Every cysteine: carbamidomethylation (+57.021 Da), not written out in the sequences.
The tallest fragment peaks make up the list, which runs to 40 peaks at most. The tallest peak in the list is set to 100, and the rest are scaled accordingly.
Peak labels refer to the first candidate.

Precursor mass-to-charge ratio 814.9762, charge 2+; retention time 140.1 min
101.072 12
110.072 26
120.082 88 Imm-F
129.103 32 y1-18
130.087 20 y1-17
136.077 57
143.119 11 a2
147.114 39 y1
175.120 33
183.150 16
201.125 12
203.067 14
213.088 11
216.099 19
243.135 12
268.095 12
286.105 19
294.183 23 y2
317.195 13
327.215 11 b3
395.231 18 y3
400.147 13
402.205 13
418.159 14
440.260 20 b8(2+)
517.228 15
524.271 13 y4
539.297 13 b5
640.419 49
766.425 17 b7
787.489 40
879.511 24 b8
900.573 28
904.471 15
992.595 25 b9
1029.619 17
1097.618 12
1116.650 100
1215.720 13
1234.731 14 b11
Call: GIRPDINLLLETFK, probability 99%
Chemical formula: C75H125N19O21; Error: +5.0 ppm; Bond coverage: 9 of 13; Protein match: Uncharacterized protein (FOB64_000518, A0A8H6C4B8); Location: 179-192; Neutral mass: 1627.938 Da

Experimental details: The sample was taken from Candida albicans. The proteins had been digested by trypsin. Run on LTQ Orbitrap Elite, fragmented with HCD.